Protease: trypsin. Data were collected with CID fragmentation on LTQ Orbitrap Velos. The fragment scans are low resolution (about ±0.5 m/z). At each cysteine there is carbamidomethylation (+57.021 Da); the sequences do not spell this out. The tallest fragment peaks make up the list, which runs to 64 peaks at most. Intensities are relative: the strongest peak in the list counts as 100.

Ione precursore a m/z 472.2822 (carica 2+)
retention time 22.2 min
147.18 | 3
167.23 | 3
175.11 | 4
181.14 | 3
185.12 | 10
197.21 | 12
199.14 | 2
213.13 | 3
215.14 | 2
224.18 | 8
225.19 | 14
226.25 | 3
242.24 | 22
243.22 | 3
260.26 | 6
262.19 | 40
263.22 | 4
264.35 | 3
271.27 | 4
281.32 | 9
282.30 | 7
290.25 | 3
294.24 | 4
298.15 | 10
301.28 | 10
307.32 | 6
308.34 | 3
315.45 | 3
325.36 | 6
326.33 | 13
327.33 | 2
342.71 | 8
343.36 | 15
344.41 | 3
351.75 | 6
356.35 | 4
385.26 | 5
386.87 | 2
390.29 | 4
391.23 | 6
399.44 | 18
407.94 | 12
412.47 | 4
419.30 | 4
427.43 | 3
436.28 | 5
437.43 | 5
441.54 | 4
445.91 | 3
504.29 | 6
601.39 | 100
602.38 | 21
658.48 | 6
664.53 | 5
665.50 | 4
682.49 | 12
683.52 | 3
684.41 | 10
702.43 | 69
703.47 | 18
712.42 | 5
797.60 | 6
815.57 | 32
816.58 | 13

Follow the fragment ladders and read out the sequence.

From precursor m/z 472.2822 and charge 2+, the neutral mass comes to 942.550 Da.

Take water plus a proton (19.018) as the start and read the y series from the C-terminus:
y1 175.11: +156.09 = R
y2 262.19: +87.08 = S
y3 391.23: +129.04 = E
y4 504.29: +113.06 = L/I
y5 601.39: +97.10 = P
y6 702.43: +101.04 = T
y7 815.57: +113.14 = L/I
Final y -> MH+: 127.99 = K/Q

b ladder (N-terminus first), start = proton (1.007):
b2 242.24: +241.23 = possibly K/Q + L/I
b3 343.36: +101.12 = T
b 682.49: +339.13 = an open gap
From the last b ion up to MH+ less water: 243.06 = possibly D + K/Q, or E + N, or G + W, or R + S

It matches KLTPIESR, which is 942.550 Da by calculation. The masses do not tell L from I or K from Q, so that choice is not read from the ladders.

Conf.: confident
Annotated peaks:
ion	m/z
y5	601.39
y6	702.43
y2	262.19
y7	815.57
b2	242.24
y5 M+1	602.38
y7-18^2	399.44
y6 M+1	703.47
b3	343.36
b2-17	225.19
b3-17	326.33
y7 M+1	816.58
b6	682.49
y5^2	301.28
y6-18	684.41
y6-18^2	342.71
b2-18	224.18
b3-18	325.36
y4	504.29
y6^2	351.75
y7-18	797.60
y3	391.23
b6-18	664.53
y1	175.11
b6 M+1	683.52